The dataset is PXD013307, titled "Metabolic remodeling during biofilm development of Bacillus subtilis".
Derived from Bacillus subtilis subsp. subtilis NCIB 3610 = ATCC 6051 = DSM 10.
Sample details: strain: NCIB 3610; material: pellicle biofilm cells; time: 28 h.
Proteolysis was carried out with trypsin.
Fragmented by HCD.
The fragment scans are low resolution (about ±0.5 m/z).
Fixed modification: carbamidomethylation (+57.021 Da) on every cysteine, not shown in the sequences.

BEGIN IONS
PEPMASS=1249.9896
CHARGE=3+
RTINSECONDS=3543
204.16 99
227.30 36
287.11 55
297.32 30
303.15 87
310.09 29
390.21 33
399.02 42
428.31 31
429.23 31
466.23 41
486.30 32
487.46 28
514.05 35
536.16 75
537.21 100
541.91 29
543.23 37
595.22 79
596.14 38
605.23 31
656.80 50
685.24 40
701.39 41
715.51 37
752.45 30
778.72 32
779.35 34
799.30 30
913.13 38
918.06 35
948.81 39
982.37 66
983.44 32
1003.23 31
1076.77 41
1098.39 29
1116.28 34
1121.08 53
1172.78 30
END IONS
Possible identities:
- FRPSLAQLATSTGVQIDEPSLLESDRLLDEYVGK: 90%
Calculated mass: 3746.9367 Da
Error: +2.7 ppm
Protein's organism: Bacillus subtilis
Peak assignments: 204.16 -> y2, 287.11 -> b2-NH3, 303.15 -> y3, 466.23 -> y4, 543.23 -> b10 2+, 595.22 -> y5, 596.14 -> y5 isotope, 715.51 -> b14 2+, 779.35 -> b15 2+, 982.37 -> y17 2+, 1098.39 -> b21-NH3 2+, 1172.78 -> b11